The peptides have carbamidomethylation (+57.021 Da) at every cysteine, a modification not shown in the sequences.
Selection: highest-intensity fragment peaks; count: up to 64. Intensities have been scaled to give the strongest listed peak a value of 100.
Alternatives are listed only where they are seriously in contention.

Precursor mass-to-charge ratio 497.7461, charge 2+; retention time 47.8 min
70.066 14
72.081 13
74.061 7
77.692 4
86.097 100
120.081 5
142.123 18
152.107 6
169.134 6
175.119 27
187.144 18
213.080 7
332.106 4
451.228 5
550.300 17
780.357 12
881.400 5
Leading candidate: LTDDVFER
Match probability: 99%
Modified residues: none
Precursor error: +0.9 ppm
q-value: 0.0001
Observed mass: 993.478 Da
Residues whose order the peaks leave open: F6-E7
Peaks accounted for: [(72.081, "imm V"), (74.061, "imm T"), (86.097, "imm L/I"), (120.081, "imm F"), (175.119, "y_1"), (187.144, "a_2"), (451.228, "y_3"), (550.300, "y_4"), (780.357, "y_6"), (881.400, "y_7")]

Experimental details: The sample comes from Microbacterium sp. LEw-1055. Sample conditions: strain: Viu22. Proteolysis: trypsin. Instrument of acquisition: Q Exactive HF.